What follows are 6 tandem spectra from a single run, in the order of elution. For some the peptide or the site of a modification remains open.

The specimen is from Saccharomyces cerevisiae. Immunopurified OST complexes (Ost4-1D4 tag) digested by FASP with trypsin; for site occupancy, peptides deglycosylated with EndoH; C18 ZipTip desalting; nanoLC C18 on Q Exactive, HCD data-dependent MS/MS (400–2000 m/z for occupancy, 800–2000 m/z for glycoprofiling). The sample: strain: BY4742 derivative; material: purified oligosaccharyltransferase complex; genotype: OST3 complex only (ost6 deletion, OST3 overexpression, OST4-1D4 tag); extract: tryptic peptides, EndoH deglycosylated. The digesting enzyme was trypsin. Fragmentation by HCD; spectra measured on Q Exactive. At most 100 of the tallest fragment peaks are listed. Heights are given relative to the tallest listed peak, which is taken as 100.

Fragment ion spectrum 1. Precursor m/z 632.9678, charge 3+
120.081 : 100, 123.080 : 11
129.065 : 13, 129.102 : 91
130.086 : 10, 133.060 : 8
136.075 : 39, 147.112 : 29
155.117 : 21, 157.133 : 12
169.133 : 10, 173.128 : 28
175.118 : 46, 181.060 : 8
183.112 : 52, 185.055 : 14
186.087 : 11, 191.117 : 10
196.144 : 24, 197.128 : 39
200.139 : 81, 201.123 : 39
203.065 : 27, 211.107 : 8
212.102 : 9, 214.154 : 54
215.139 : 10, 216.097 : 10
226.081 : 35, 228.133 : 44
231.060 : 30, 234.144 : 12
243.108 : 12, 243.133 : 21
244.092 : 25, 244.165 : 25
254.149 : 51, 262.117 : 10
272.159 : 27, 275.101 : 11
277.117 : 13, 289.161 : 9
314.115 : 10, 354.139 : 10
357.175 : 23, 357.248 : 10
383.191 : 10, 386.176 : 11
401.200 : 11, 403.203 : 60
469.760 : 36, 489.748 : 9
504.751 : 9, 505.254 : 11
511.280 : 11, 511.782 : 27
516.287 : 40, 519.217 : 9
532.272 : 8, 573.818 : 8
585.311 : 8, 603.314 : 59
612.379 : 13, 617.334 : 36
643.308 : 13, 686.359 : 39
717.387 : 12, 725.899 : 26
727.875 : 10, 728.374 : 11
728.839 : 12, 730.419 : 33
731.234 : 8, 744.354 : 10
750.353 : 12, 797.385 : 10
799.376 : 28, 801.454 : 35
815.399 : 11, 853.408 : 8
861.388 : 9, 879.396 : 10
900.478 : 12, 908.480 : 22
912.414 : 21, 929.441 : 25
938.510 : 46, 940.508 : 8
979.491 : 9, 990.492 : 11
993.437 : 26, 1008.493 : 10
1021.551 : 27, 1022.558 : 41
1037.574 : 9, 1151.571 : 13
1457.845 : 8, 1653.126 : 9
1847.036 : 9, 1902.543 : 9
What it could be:
1. ISALENQFNEM[+15.9949]SLNNR via the M+1 peak, tentative, 55%
2. ISALEN[+0.9840]QFNEM[+15.9949]SLNNR, doubtful, 35%
3. ISALENQ[+0.9840]FNEM[+15.9949]SLNNR, doubtful, 10%
Deamidation and a 13C precursor both add about 1 Da.
Protein match: Uncharacterized protein YEL043W (YEL043W, P32618); Protein's organism: Saccharomyces cerevisiae
Fragment annotation for the leading candidate: imm F = 120.081 | y3 = 403.203 | y5 = 603.314 | b2-H2O = 183.112 | b3-H2O = 254.149 | y1 = 175.118 | y4 = 516.287 | b2 = 201.123 | y6-CH4SO = 686.359 | a2 = 173.128 | b3 = 272.159 | y8 = 993.437 | y8-CH4SO = 929.441 | a3 = 244.165 | internal LEN = 357.175 | y6 = 750.353 | internal SALE = 401.200 | y7-CH4SO = 815.399 | y3-NH3 = 386.176 | y7 = 879.396 | y7-H2O = 861.388 | y2 = 289.161 | internal ENQF = 519.217 | y5-H2O = 585.311

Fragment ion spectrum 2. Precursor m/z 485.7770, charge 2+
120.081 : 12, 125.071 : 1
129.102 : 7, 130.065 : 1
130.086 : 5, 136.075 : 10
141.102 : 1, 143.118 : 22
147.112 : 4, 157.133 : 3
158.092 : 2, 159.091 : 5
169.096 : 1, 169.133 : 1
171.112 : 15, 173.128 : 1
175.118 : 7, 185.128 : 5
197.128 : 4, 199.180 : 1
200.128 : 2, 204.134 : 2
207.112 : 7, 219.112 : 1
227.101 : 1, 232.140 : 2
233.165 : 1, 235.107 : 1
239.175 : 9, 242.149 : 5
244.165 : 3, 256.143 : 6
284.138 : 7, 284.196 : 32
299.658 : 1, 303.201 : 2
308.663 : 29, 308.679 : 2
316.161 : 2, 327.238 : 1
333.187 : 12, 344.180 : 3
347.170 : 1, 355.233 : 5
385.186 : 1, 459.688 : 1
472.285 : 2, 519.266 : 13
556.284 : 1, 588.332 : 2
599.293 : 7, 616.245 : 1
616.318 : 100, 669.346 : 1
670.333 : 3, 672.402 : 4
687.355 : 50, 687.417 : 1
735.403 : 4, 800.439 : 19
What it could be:
1. GLIAPWTGR, confident, 99%
Formula: C45H71N13O11; Protein match: Dolichyl-diphosphooligosaccharide--protein glycosyltransferase subunit STT3 (STT3, P39007); Protein's organism: Saccharomyces cerevisiae; Cleavage: one end was not made by the enzyme
Fragment annotation: y5 = 616.318 | y6 = 687.355 | b3 = 284.196 | y5²⁺ = 308.663 | a2 = 143.118 | y7 = 800.439 | b2 = 171.112 | y4 = 519.266 | y3 = 333.187 | internal PW = 284.138 | y5-NH3 = 599.293 | y1 = 175.118 | internal PW-CO = 256.143 | internal IA = 185.128 | b4 = 355.233 | imm W = 159.091 | internal IA-CO = 157.133 | y6-NH3 = 670.333 | y6²⁺ = 344.180 | y1-NH3 = 158.092 | y2 = 232.140 | y3-NH3 = 316.161 | internal AP-CO = 141.102 | y5-H2O²⁺ = 299.658 | y6-H2O = 669.346 | internal PWT = 385.186 | internal AP = 169.096 | a4 = 327.238

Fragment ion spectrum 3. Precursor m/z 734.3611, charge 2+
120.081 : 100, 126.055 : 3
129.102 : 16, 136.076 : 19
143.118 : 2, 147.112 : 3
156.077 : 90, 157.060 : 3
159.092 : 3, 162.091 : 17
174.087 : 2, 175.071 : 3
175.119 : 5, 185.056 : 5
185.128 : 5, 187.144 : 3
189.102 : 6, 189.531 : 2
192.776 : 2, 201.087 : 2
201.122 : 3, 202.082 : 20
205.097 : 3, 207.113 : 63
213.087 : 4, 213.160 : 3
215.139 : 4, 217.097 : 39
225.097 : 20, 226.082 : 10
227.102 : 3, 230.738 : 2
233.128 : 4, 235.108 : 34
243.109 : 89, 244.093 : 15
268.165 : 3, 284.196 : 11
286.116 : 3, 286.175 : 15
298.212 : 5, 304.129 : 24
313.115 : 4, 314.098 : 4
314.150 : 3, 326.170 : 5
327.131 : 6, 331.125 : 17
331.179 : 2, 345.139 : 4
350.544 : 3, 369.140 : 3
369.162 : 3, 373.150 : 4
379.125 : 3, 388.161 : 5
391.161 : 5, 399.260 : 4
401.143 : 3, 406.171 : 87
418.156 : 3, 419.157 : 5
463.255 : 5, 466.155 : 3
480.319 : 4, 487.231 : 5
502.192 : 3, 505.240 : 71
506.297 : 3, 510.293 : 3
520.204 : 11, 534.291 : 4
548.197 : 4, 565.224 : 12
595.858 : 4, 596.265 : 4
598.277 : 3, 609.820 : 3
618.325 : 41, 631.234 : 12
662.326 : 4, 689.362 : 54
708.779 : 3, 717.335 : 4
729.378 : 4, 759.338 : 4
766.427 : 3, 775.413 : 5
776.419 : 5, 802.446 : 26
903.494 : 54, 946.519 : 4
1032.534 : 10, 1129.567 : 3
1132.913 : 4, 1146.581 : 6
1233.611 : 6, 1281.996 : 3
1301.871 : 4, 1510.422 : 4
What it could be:
1. FSSNETLAIVYSH, confident, 99%
Formula: C66H98N16O22; Protein match: Dolichyl-diphosphooligosaccharide--protein glycosyltransferase subunit 1 (OST1, P41543); Protein's organism: Saccharomyces cerevisiae; Cleavage: one end was not made by the enzyme
Fragment annotation: imm F = 120.081 | y1 = 156.077 | y2 = 243.109 | y3 = 406.171 | y4 = 505.240 | a2 = 207.113 | y6 = 689.362 | y8 = 903.494 | y5 = 618.325 | b2-H2O = 217.097 | b2 = 235.108 | y7 = 802.446 | b3-H2O = 304.129 | y2-H2O = 225.097 | internal SN = 202.082 | imm Y = 136.076 | internal SNE = 331.125 | internal TLA = 286.175 | internal NE = 244.093 | b5 = 565.224 | internal AIV = 284.196 | y9 = 1032.534 | internal NE-H2O = 226.082 | y10 = 1146.581 | y11 = 1233.611 | internal NET-H2O = 327.131 | internal LAI = 298.212 | b4-NH3 = 419.157 | y4-H2O = 487.231 | y3-H2O = 388.161 | internal LA = 185.128 | internal IVYS = 463.255 | internal TL = 215.139 | b5-NH3 = 548.197 | internal TLAI = 399.260 | internal NET = 345.139 | internal SNE-H2O = 313.115 | internal SS-H2O = 157.060 | internal TLA-H2O = 268.165 | internal TL-CO = 187.144 | internal SSNE = 418.156 | internal IV = 213.160 | internal SS = 175.071 | internal SN-CO = 174.087

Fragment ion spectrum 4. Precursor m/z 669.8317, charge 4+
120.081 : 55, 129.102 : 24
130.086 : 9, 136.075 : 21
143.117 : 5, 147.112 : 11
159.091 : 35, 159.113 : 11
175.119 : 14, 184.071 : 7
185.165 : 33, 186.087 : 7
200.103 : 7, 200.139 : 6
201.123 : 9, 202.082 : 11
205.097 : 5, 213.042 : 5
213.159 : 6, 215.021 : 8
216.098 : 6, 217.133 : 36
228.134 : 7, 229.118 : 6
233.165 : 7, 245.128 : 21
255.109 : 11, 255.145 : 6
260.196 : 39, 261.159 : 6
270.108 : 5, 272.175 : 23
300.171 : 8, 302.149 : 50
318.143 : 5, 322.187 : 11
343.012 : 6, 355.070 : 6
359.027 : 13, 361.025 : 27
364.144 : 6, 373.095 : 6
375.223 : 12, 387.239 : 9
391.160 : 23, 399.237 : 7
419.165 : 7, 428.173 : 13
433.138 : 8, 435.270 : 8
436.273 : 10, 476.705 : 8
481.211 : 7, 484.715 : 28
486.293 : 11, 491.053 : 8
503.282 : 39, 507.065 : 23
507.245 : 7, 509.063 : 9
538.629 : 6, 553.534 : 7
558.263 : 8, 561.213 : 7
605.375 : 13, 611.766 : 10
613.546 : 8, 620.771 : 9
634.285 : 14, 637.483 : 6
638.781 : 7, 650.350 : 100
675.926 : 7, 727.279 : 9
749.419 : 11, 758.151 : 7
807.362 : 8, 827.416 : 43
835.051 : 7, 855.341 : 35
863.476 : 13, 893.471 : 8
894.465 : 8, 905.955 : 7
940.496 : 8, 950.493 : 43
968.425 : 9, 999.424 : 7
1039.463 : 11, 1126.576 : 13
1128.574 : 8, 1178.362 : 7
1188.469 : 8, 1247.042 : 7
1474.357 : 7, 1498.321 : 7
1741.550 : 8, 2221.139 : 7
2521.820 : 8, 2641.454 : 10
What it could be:
1. NTDHC[+57.0215]VQLANSAPFGLGGSVFGADIK via the M+1 peak, confident, 98%
Formula: C116H179N33O38S; Protein match: Putative aldehyde dehydrogenase-like protein YHR039C (MSC7, P38694); Protein's organism: Saccharomyces cerevisiae
Fragment annotation: y6 = 650.350 | imm F = 120.081 | internal PFG = 302.149 | y10 = 950.493 | y2 = 260.196 | y5 = 503.282 | b7 = 855.341 | b8²⁺ = 484.715 | y1-H2O = 129.102 | internal FGAD = 391.160 | b7²⁺ = 428.173 | y3 = 375.223 | internal GGS = 202.082 | y1 = 147.112 | y7 = 749.419 | b9 = 1039.463 | b11-H2O²⁺ = 611.766 | y1-NH3 = 130.086 | b8 = 968.425 | b6 = 727.279 | b11²⁺ = 620.771 | y9 = 893.471 | internal GLG = 228.134 | internal GGS-H2O = 184.071 | b7-H2O²⁺ = 419.165 | b6²⁺ = 364.144 | b2 = 216.098

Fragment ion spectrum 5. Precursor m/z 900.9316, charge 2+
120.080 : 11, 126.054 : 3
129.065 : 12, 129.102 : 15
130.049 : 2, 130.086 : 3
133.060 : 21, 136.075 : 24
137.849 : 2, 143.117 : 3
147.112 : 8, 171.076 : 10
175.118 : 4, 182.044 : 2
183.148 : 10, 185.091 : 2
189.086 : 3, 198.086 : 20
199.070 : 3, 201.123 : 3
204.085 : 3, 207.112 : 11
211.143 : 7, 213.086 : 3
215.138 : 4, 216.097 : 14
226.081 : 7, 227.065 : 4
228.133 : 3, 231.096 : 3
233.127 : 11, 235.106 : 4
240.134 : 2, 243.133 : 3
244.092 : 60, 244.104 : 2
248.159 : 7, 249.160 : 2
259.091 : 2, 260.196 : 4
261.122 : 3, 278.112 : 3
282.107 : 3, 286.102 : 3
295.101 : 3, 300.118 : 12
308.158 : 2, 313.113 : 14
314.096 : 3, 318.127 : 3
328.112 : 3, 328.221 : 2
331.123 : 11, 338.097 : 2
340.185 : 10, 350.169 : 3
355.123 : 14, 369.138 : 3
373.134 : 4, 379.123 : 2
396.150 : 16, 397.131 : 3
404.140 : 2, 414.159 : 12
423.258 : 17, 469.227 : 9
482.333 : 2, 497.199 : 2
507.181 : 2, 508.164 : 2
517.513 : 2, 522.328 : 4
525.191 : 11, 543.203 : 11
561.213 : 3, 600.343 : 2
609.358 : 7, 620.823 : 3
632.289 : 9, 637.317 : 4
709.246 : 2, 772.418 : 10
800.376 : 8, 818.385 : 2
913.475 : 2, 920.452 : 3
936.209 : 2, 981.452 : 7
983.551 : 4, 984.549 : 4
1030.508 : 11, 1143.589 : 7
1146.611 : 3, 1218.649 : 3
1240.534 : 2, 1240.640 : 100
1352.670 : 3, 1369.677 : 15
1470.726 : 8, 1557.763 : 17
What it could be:
1. DQSTEPLEEYSVYLK, confident, 99%
Formula: C80H121N17O30; Protein match: Dolichyl-diphosphooligosaccharide--protein glycosyltransferase subunit WBP1 (WBP1, P33767); Protein's organism: Saccharomyces cerevisiae; Cleavage: one end was not made by the enzyme
Fragment annotation: y10 = 1240.640 | b2 = 244.092 | imm Y = 136.075 | y3 = 423.258 | y13 = 1557.763 | y1-H2O = 129.102 | y11 = 1369.677 | a2 = 216.097 | b3-H2O = 313.113 | b4-H2O = 414.159 | internal STE-H2O = 300.118 | b3 = 331.123 | y8 = 1030.508 | b5-H2O = 543.203 | internal PL-CO = 183.148 | internal ST-H2O = 171.076 | y6 = 772.418 | internal EPL = 340.185 | internal EPLE = 469.227 | internal PLEEY = 632.289 | y1 = 147.112 | y12 = 1470.726 | b2-H2O = 226.081 | y9 = 1143.589 | internal PL = 211.143 | y5 = 609.358 | b2-NH3 = 227.065 | y2 = 260.196 | internal LE-CO = 215.138 | y4 = 522.328 | y10²⁺ = 620.823 | internal TE-H2O = 213.086 | y1-NH3 = 130.086 | internal ST = 189.086 | b5 = 561.213 | internal STE = 318.127 | internal YSV = 350.169 | internal TE = 231.096 | b3-NH3 = 314.096 | internal LE = 243.133 | internal EE = 259.091

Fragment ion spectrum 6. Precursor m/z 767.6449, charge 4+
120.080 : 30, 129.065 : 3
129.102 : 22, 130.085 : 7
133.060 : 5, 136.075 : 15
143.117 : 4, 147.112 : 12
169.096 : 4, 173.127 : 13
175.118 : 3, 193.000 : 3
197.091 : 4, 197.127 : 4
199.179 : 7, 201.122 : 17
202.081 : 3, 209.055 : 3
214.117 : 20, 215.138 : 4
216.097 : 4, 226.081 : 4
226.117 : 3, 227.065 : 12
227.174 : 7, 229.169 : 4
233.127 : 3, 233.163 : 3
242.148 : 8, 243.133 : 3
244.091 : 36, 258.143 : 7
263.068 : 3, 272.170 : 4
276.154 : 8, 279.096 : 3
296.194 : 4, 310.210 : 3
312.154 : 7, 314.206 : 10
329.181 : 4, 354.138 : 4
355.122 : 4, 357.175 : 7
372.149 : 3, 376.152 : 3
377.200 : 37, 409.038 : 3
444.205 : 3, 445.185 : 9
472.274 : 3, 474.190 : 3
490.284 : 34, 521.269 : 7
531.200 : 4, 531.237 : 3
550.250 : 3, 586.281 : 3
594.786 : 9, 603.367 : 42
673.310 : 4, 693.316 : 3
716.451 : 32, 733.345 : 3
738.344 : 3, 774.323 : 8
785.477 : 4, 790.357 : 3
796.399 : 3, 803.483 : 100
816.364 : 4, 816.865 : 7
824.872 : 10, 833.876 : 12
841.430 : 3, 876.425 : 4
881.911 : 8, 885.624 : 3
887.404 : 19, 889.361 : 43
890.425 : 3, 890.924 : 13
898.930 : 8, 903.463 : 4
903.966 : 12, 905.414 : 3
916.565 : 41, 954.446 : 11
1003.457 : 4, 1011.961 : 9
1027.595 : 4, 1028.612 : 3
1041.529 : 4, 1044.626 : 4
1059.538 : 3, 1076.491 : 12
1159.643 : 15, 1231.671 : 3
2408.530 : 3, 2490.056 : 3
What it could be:
1. VNSDDKDIKDSQFSSLQDQLSLLLTEK via the M+1 peak, confident, 99%
Formula: C131H216N34O50; Protein match: MAP-homologous protein 1 (MHP1, P43638); Protein's organism: Saccharomyces cerevisiae
Fragment annotation: y7 = 803.483 | y5 = 603.367 | y8 = 916.565 | y3 = 377.200 | internal QD = 244.091 | y4 = 490.284 | y6 = 716.451 | imm F = 120.080 | y1-H2O = 129.102 | b2 = 214.117 | b8 = 887.404 | internal SL = 201.122 | y10 = 1159.643 | internal SL-CO = 173.127 | b16²⁺+i = 890.924 | y1 = 147.112 | b15²⁺ = 833.876 | b17²⁺ = 954.446 | internal LSL = 314.206 | b15-H2O²⁺ = 824.872 | b18²⁺ = 1011.961 | b16-NH3²⁺ = 881.911 | internal LQ = 242.148 | y2 = 276.154 | b7 = 774.323 | internal LL-CO = 199.179 | internal LL = 227.174 | y1-NH3 = 130.085 | y2-H2O = 258.143 | internal LQD = 357.175 | internal LT = 215.138 | internal SQ = 216.097 | y9 = 1044.626 | internal LSL-H2O = 296.194 | b12²⁺ = 673.310 | y7-H2O = 785.477 | internal SLQ = 329.181 | y9-NH3 = 1027.595 | b5 = 531.200 | internal LT-H2O = 197.127 | b2-NH3 = 197.091 | y4-H2O = 472.274 | internal QDQ = 372.149 | b8²⁺ = 444.205 | internal NS = 202.081 | b16²⁺ = 890.425 | b14²⁺ = 790.357